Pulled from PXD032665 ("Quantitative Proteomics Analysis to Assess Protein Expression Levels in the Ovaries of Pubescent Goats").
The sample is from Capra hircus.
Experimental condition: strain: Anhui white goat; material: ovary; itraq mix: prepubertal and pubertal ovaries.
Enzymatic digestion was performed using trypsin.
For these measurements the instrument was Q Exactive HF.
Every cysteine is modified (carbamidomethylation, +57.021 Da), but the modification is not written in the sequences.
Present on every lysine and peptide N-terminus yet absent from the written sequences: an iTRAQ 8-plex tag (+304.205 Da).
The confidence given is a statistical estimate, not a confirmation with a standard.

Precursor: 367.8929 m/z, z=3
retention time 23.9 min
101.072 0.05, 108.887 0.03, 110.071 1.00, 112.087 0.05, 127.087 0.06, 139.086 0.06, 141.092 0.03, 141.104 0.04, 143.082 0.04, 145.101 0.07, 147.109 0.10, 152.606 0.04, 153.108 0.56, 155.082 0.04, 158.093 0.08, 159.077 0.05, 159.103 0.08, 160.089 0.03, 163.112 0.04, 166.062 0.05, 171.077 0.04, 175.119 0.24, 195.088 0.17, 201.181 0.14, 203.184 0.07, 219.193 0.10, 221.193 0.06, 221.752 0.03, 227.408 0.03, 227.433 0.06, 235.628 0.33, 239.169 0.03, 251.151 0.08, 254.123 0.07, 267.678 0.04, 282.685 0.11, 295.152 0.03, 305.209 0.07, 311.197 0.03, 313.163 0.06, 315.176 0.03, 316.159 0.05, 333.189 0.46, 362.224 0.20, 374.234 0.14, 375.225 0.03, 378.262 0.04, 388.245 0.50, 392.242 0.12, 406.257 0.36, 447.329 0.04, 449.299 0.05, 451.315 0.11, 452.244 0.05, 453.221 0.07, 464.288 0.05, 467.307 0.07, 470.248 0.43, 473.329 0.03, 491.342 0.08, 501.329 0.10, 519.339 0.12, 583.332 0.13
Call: TLLHGTR
Probability correct: 98%
PTMs: only the fixed ones
Formula: C41[13C]7H84N15[15N]O13
Share of listed intensity explained: 47%
Backbone bonds with an ion: 5 of 6
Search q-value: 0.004
Observed mass: 1100.657 Da
Order not fixed by the main ion series: G5-T6
Assignments:
mz,ion
110.071,Imm-H
112.087,Imm-R-NH3
158.093,y1-NH3
159.077,internal-GT
175.119,y1
195.088,internal-HG
235.628,y4++
251.151,internal-LH
315.176,y3-H2O
316.159,y3-NH3
333.189,y3
378.262,a1
406.257,b1
453.221,y4-NH3
470.248,y4
583.332,y5